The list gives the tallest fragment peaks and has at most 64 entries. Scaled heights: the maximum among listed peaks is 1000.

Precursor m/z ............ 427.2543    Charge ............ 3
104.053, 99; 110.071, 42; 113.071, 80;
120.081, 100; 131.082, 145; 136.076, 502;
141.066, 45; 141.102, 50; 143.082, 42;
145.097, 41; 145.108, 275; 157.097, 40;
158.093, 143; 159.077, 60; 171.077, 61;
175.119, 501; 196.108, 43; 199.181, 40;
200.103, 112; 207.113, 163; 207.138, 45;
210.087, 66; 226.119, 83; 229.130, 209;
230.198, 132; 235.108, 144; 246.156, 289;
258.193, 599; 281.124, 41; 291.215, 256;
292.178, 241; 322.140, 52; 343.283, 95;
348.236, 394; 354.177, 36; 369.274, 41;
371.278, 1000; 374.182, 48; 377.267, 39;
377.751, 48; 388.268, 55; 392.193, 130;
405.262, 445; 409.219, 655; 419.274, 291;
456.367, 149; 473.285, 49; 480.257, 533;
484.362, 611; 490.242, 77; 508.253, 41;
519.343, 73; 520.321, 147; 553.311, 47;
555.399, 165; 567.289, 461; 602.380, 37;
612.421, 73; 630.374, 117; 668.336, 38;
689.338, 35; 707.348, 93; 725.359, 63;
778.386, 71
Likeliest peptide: [+144.1021]-LIIAGTSAYAR - high
Share of listed intensity explained: 68%
Bonds covered: 10 of 10
Protein's organism: Mus musculus
Observed mass: 1278.741 Da
Annotated peaks: int GT-CO = 131.08, Y immonium = 136.08, int GT-H2O = 141.07, intact tag = 145.11, y1-NH3 = 158.09, int GT = 159.08, y1 = 175.12, int AY-CO = 207.11, y2-NH3 = 229.13, a1 = 230.20, int AY = 235.11, y2 = 246.16, b1 = 258.19, int SAY = 322.14, a2 = 343.28, y7-H2O++ = 354.18, b2 = 371.28, y3-NH3 = 392.19, y3 = 409.22, a3 = 456.37, y4 = 480.26, b3 = 484.36, b4 = 555.40, y5 = 567.29, b5 = 612.42, y6 = 668.34, y7-H2O = 707.35, y7 = 725.36, y8-H2O = 778.39

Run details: The material is from Mus musculus. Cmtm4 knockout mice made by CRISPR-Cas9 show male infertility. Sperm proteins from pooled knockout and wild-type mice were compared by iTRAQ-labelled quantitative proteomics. Pooled sperm proteins reduced with DTT, alkylated with iodoacetamide, trypsin digested overnight, iTRAQ labelled; analysed on a Q Exactive. The sample: material: sperm; itraq mix: Cmtm4 knockout and wild type. The proteins were cleaved with trypsin. Which instrument? Q Exactive.